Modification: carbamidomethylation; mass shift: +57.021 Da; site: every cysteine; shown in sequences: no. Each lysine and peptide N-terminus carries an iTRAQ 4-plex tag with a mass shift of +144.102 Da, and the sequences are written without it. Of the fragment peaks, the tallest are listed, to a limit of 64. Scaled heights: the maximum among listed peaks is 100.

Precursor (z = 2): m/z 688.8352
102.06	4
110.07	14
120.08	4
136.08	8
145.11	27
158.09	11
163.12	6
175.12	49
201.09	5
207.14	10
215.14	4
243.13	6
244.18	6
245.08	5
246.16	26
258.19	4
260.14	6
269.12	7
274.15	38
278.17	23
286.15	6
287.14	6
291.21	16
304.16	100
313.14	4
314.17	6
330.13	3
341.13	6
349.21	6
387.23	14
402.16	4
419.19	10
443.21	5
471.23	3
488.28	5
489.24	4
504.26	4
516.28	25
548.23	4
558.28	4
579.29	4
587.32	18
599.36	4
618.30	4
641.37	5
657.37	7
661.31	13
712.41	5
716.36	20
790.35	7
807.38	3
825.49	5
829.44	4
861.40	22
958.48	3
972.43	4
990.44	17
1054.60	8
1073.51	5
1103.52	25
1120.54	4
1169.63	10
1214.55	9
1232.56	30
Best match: ELEAELEDER
Confidence: 99%
Not ruled out: none close
Modifications: only the fixed ones
Monoisotopic mass: 1375.6589 Da
Precursor error: -2.2 ppm
Share of listed intensity explained: 68%
Cleavages seen: 9 of 9
Source protein: Myosin-10 (Myh10, Q61879)
Protein's organism: Mus musculus
Ions assigned:
102.06	4 [imm. E]
110.07	14 [?]
120.08	4 [?]
136.08	8 [?]
145.11	27 [whole tag]
158.09	11 [y1-NH3]
163.12	6 [?]
175.12	49 [y1]
201.09	5 [int(EA)]
207.14	10 [?]
215.14	4 [int(LE-CO)]
243.13	6 [int(LE)]
244.18	6 [?]
245.08	5 [int(ED)]
246.16	26 [a1]
258.19	4 [?]
260.14	6 [?]
269.12	7 [?]
274.15	38 [b1]
278.17	23 [?]
286.15	6 [y2-H2O]
287.14	6 [y2-NH3]
291.21	16 [?]
304.16	100 [y2]
313.14	4 [?]
314.17	6 [int(LEA)]
330.13	3 [int(EAE)]
341.13	6 [?]
349.21	6 [?]
387.23	14 [b2]
402.16	4 [y3-NH3]
419.19	10 [y3]
443.21	5 [int(LEAE)]
471.23	3 [?]
488.28	5 [a3]
489.24	4 [?]
504.26	4 [?]
516.28	25 [b3]
548.23	4 [y4]
558.28	4 [?]
579.29	4 [?]
587.32	18 [b4]
599.36	4 [?]
618.30	4 [?]
641.37	5 [?]
657.37	7 [?]
661.31	13 [y5]
712.41	5 [?]
716.36	20 [b5]
790.35	7 [y6]
807.38	3 [?]
825.49	5 [?]
829.44	4 [b6]
861.40	22 [y7]
958.48	3 [b7]
972.43	4 [y8-H2O]
990.44	17 [y8]
1054.60	8 [?]
1073.51	5 [b8]
1103.52	25 [y9]
1120.54	4 [?]
1169.63	10 [?]
1214.55	9 [?]
1232.56	30 [?]

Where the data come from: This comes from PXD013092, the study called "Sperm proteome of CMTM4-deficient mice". Species sampled: Mus musculus. Sample conditions: material: sperm; itraq mix: Cmtm4 knockout and wild type. Peptides were produced with trypsin as the protease. Analysis was carried out on Q Exactive.